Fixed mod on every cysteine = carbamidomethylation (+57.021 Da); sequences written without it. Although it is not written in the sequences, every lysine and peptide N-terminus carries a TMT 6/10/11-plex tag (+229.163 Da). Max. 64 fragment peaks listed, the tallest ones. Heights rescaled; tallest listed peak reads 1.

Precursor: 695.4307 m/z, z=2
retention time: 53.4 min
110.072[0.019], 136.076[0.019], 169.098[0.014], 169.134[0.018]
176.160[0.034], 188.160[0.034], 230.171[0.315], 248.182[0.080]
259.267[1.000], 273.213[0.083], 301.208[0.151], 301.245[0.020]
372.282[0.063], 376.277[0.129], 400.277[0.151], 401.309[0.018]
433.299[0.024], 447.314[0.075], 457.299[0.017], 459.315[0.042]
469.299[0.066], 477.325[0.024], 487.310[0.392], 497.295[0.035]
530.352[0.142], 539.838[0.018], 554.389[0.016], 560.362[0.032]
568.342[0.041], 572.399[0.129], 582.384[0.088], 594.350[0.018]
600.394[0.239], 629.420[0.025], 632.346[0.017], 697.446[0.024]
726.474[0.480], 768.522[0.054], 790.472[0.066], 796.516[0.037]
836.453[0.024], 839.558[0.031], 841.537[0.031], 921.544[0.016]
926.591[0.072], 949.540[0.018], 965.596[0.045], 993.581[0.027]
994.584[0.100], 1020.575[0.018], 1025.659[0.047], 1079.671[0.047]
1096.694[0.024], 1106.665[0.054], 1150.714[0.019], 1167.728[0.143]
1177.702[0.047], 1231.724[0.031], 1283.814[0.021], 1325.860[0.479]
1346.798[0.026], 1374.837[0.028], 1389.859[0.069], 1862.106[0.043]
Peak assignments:
376.277 y1+ +K
447.314 y2+ +A
594.350 y3+ +M(ox)
790.472 y5+ +PV
301.208 b1+ +A
400.277 b2+ +V
487.310 b3+ +S
600.394 b4+ +I
697.446 b5+ +P
796.516 b6+ +V
530.352 y3-CH4SO+
629.420 y4-CH4SO+
726.474 y5-CH4SO+
839.558 y6-CH4SO+
926.591 y7-CH4SO+
1025.659 y8-CH4SO+
469.299 b3-H2O+
582.384 b4-H2O+
273.213 a1+
372.282 a2+
459.315 a3+
572.399 a4+
768.522 a6+
1389.859 precursor+
230.171 tag ion
Ranking: {"AVSIPVM(ox)AK": "99%"}
Explained intensity: 52%
Protein's organism: Bacillus subtilis
Cleavage: one end was not made by the enzyme
Stretches of unproven order: none

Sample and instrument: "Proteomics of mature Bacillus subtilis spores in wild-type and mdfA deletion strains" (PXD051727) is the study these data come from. Sample from Bacillus subtilis PY79. Conditions of this sample: strain: PY79; material: mature spores; extract: high pH reversed-phase peptide fraction; fraction: 6. Protease used: trypsin. Spectra from Orbitrap Fusion.